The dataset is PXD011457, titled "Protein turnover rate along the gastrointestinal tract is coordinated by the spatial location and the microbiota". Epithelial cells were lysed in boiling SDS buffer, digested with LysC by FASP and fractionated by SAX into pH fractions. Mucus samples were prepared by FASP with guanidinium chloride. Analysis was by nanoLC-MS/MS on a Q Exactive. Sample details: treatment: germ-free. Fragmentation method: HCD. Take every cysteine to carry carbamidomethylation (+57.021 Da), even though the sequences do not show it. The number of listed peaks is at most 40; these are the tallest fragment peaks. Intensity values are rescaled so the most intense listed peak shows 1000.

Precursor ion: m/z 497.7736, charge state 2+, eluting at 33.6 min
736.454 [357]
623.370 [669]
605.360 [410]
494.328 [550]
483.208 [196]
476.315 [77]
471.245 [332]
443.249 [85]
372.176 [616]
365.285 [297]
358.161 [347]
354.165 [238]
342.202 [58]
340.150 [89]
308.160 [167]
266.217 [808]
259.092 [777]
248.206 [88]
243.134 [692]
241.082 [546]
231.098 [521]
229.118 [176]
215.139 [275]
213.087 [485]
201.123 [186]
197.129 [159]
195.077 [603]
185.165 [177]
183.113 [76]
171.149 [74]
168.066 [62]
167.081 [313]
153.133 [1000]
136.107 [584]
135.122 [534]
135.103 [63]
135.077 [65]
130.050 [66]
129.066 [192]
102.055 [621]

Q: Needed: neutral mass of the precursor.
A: 993.533 Da, obtained as 2 × (m/z − 1.00728).

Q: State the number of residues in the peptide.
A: Its length is 8 residues.

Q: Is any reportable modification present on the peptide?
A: Yes. On the peptide: a heavy SILAC label on K8.

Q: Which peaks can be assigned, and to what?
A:
mz,ion
153.133,y1+ +K(+6)
266.217,y2+ +I
365.285,y3+ +V
494.328,y4+ +E
623.370,y5+ +E
736.454,y6+ +L
259.092,b2+ +EE
372.176,b3+ +L
135.122,y1-H2O+
136.107,y1-NH3+
248.206,y2-H2O+
476.315,y4-H2O+
605.360,y5-H2O+
241.082,b2-H2O+
354.165,b3-H2O+
483.208,b4-H2O+
102.055,a1+
231.098,a2+
201.123,int(EV-CO)
215.139,int(EL-CO)
229.118,int(EV)
243.134,int(EL)
340.150,int(EEV-H2O)
342.202,int(EVI)
358.161,int(EEV)
471.245,int(LEEV)

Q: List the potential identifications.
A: EELEEVIK(+6), probability 0.95

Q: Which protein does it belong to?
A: Proteasome subunit alpha type-5 (Psma5, Q9Z2U1), residues 232 to 239; number of other genes with the same peptide: 1.